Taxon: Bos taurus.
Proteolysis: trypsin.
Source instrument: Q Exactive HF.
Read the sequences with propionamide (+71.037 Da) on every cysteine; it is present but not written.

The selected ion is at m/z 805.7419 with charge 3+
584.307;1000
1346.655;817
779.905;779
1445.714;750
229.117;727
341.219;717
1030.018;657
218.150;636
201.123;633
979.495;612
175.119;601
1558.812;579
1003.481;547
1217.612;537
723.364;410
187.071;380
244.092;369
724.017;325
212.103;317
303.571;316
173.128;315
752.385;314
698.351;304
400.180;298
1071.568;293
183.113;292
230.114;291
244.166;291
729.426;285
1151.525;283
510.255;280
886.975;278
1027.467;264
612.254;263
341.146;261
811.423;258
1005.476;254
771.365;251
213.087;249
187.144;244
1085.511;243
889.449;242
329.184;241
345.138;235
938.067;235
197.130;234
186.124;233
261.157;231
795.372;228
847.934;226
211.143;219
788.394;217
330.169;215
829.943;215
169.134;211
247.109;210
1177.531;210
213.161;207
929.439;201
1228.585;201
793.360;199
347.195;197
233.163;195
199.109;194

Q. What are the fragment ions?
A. {"y(2)": 218.150, "y(3)": 347.195, "y(4)": 510.255, "y(6)": 752.385, "y(7)": 889.449, "y(8)": 1003.481, "y(10)": 1217.612, "y(11)": 1346.655, "y(12)": 1445.714, "y(12)(2+)": 723.364, "y(13)": 1558.812, "y(13)(2+)": 779.905, "y(17)(2+)": 979.495, "y(18)(2+)": 1030.018, "b(2)": 229.117, "y(3)-NH3": 330.169, "a(2)": 201.123, "a(3)": 329.184, "GE internal": 187.071, "QT-H2O internal": 212.103, "VL internal": 213.161, "QT internal": 230.114, "DQ internal": 244.092, "DQT internal": 345.138, "GENV internal": 400.180}

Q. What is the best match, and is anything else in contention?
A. IDQTGENVLVETLNHELYEAK, 99%

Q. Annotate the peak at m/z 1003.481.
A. m/z 1003.481 corresponds to y(8), i.e. the last 8 residues (NHELYEAK), charge 1+.

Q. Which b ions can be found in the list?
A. b2.